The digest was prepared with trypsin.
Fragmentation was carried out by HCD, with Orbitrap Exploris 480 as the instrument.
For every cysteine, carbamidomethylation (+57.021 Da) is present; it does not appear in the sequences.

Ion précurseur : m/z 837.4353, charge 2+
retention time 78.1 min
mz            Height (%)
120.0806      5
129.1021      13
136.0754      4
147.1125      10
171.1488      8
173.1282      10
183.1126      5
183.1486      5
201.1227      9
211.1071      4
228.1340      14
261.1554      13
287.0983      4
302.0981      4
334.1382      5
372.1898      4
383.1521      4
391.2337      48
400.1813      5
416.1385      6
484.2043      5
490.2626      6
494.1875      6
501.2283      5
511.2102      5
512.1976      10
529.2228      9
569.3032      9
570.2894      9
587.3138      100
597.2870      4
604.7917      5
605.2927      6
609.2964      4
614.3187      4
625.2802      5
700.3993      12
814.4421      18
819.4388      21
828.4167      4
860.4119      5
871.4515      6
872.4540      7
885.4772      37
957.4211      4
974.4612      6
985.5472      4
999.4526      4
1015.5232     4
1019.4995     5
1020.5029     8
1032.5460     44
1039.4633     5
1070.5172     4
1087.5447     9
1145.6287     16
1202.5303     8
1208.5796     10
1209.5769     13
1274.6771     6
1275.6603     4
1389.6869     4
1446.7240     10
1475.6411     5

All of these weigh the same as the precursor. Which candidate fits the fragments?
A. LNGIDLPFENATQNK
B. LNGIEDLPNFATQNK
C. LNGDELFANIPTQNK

Best fit: C
b and y ions matched: 6 for A, 7 for B and 18 for C.

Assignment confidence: probable
Marked peaks:
120.0806,immonium F
129.1021,y1-H2O
147.1125,y1
211.1071,b2-NH3
228.1340,b2
261.1554,y2
287.0983,int NGD
302.0981,int GDE
372.1898,y3-NH3
383.1521,b4-NH3
400.1813,b4
416.1385,int NGDE
490.2626,y4
501.2283,a5
511.2102,b5-H2O
512.1976,b5-NH3
529.2228,b5
569.3032,y5-H2O
570.2894,y5-NH3
587.3138,y5
625.2802,b6-NH3
700.3993,y6
814.4421,y7
828.4167,p-H2O(2+)
860.4119,b8
885.4772,y8
957.4211,b9-NH3
974.4612,b9
1015.5232,y9-NH3
1032.5460,y9
1070.5172,b10-NH3
1087.5447,b10
1145.6287,y10
1274.6771,y11
1389.6869,y12
1446.7240,y13